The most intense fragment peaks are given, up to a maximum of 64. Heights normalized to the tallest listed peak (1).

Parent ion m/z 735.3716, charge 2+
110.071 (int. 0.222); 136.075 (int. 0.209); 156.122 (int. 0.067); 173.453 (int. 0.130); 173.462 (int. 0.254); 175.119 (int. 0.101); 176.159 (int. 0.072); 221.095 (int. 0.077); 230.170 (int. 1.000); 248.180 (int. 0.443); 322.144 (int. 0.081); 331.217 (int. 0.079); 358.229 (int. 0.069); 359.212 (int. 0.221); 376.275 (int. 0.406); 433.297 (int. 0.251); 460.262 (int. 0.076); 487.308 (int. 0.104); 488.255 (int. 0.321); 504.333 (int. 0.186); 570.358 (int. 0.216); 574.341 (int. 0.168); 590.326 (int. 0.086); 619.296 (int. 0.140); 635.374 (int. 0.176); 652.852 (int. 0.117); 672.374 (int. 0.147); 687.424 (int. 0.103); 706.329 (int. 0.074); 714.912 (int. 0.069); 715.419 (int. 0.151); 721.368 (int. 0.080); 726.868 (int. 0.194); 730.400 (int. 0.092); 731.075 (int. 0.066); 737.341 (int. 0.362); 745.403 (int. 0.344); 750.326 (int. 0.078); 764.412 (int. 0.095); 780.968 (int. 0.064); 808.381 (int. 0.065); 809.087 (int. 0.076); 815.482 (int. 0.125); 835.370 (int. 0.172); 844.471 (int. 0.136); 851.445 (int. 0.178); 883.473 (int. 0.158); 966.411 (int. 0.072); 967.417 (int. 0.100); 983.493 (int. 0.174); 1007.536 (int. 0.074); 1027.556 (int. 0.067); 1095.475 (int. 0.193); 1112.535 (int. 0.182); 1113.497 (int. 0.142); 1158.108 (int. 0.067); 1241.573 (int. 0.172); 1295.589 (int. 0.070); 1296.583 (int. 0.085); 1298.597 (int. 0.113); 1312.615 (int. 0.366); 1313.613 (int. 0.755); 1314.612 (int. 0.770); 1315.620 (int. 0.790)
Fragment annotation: whole tag (230.17), a1 (331.22), b1 (359.21), y1 (376.28), a2 (460.26), y2-NH3 (487.31), b2 (488.26), y2 (504.33), b3 (619.30), y3 (635.37), b4 (706.33), y4 (764.41), b5 (835.37), y5 (851.45), b6 (966.41)
Proposed peptide: [+229.1629]-EEMSEMQK[+229.1629] (prob. 0.99)
PTMs: a TMT 6/10/11-plex tag on the N-terminus and a TMT 6/10/11-plex tag on K8 | Theoretical neutral mass: 1468.7307 Da | Precursor mass error: -1.4 ppm | Intensity explained: 27% | Backbone bonds with an ion: 7 of 7 | Measured neutral mass: 1468.729 Da | Order not shown by the fragments: none

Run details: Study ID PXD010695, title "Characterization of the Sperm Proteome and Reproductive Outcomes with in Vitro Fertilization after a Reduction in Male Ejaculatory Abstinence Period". The biological material was derived from Homo sapiens. Conditions of this sample: material: sperm from semen; clinical group: normal. The protein sample was treated with trypsin for digestion. The peptide ions were fragmented by HCD; the mass spectrometer was Orbitrap Fusion.